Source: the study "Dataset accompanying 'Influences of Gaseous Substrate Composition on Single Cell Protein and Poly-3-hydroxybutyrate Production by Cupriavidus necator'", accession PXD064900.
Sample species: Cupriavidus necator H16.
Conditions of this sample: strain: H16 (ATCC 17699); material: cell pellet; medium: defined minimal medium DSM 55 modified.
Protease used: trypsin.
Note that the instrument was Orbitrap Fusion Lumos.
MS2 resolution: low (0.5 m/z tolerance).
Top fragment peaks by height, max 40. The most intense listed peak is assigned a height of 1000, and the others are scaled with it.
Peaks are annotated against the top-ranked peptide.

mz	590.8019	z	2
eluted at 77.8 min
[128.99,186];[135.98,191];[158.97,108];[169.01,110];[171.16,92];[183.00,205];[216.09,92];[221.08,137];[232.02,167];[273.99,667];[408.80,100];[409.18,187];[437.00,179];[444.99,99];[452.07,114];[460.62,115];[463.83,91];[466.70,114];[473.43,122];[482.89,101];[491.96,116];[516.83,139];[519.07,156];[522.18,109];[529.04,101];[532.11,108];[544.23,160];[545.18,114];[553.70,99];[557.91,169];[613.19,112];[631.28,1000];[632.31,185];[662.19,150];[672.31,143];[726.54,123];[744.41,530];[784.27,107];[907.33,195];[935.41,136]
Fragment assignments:
232.02	y2
544.23	y5
631.28	y6
744.41	y7
907.33	y8
158.97	b2
273.99	b3
437.00	b4
532.11	b5-H2O
522.18	a5
135.98	immonium Y
632.31	y6 isotope
Call: TGDYISQAIGR
Certainty: 99%
Share of listed intensity explained: 50% | Bond coverage: 6 of 10 | Taxon: Cupriavidus necator | Order not shown by the fragments: T1-G2, Q7-I9, G10-R11